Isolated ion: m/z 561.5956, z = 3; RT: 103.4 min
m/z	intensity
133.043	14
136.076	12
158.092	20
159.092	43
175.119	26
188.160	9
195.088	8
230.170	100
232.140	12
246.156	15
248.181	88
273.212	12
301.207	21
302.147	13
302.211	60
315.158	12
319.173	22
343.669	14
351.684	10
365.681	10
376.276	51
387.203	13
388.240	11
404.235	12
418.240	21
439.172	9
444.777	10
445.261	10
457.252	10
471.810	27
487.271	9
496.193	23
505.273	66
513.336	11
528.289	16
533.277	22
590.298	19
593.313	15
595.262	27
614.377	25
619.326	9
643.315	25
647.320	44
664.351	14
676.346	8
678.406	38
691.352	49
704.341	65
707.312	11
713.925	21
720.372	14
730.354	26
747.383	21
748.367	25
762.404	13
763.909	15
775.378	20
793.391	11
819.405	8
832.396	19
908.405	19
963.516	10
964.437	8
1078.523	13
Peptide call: [TMT6plex]-ASGDSGAGC[Carbamidomethyl]WSVSGR - 99%
Formula: C65[13C]4H108N21[15N]O25S | Share of listed intensity explained: 45% | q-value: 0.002 | Species: Homo sapiens | Neutral mass: 1681.765 Da | Order not fixed by the main ion series: D4-S5
Marked peaks:
m/z 133.043: C(cam) immonium
m/z 158.092: y1-NH3
m/z 159.092: W immonium
m/z 175.119: y1
m/z 230.170: tag ion
m/z 232.140: y2
m/z 273.212: a1
m/z 301.207: b1
m/z 302.147: y3-NH3
m/z 319.173: y3
m/z 388.240: b2
m/z 418.240: y4
m/z 445.261: b3
m/z 505.273: y5
m/z 619.326: a5
m/z 647.320: b5
m/z 676.346: a6
m/z 691.352: y6
m/z 704.341: b6
m/z 747.383: a7
m/z 775.378: b7
m/z 832.396: b8
m/z 908.405: y8

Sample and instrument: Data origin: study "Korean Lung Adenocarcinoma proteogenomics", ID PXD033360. Sample origin: Homo sapiens. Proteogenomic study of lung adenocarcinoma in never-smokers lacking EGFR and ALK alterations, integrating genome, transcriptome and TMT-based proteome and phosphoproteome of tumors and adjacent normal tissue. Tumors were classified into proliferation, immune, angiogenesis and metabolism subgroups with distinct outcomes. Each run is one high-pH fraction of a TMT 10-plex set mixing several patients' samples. Sample conditions: material: lung tissue; clinical group: never-smoker lung adenocarcinoma without EGFR or ALK alteration; extract: tryptic peptides, high-pH reversed-phase fraction, global proteome; fraction: 4. The proteins underwent trypsin digestion. The fragmentation method was HCD, and the measurements were made on Q Exactive.